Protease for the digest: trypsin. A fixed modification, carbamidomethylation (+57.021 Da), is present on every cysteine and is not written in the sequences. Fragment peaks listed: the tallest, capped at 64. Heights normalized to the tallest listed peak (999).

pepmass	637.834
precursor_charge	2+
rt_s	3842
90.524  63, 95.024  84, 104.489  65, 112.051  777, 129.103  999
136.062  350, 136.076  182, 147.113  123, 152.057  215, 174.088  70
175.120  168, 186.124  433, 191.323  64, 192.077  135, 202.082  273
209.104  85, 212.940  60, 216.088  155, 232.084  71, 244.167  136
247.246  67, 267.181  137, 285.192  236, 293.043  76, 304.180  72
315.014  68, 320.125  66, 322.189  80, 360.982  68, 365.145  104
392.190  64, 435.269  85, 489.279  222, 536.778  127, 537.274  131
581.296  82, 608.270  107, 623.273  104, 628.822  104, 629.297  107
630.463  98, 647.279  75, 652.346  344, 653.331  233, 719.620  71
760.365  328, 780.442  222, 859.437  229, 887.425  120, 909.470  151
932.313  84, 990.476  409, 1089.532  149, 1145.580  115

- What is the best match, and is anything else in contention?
  GKVMVICENPK, confident, 99%

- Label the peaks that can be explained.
  129.103 y1-H2O, 147.113 y1, 186.124 b2, 244.167 y2, 267.181 b3-H2O, 285.192 b3, 628.822 parent-H2O^2, 647.279 y5, 760.365 y6, 859.437 y7, 990.476 y8, 1089.532 y9
Further peaks fit a co-eluting peptide: SNYEKYSQVR (2+), giving 175.120 y1, 202.082 b2, 365.145 b3, 489.279 y4, 652.346 y5, 780.442 y6